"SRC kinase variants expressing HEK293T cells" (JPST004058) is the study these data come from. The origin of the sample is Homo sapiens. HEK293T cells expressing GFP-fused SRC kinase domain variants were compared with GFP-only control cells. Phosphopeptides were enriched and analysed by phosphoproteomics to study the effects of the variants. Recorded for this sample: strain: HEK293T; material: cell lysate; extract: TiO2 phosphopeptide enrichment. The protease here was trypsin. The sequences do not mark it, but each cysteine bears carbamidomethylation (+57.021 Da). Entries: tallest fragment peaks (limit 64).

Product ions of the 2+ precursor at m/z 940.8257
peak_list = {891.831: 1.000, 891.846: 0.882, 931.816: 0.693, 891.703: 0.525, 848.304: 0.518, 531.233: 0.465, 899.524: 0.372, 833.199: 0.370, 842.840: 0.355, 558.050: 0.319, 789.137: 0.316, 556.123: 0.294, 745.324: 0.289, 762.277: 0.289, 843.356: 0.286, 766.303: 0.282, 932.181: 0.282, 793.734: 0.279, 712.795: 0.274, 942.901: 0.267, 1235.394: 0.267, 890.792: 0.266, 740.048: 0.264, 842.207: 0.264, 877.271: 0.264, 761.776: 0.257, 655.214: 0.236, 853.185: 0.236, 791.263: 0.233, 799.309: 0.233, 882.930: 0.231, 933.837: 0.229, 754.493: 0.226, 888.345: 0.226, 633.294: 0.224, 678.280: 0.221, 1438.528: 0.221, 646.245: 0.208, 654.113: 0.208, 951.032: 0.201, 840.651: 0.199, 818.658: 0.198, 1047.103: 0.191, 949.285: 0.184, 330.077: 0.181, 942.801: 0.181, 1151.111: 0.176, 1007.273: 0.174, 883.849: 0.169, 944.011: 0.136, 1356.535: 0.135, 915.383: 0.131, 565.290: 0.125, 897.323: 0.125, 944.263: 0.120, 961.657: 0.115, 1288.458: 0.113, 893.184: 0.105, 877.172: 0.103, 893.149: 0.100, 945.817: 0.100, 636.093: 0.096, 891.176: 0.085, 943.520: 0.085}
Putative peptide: ADGDS(+79.97)KGS(+79.97)EEVDSHCK, 90%
Calculated mass: 1879.6333 Da
Matched intensity: 22%
Bonds covered: 6 of 15
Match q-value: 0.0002
Organism: Homo sapiens
Neutral mass: 1879.637 Da
Ions assigned: {"parent-H3PO4^2+": 891.831, "parent-H2O^2+": 931.816, "y4": 531.233, "y6": 745.324, "y12^2+ isotope": 762.277, "b11": 1235.394, "y12^2+": 761.776, "y11^2+": 678.280, "b9": 1007.273}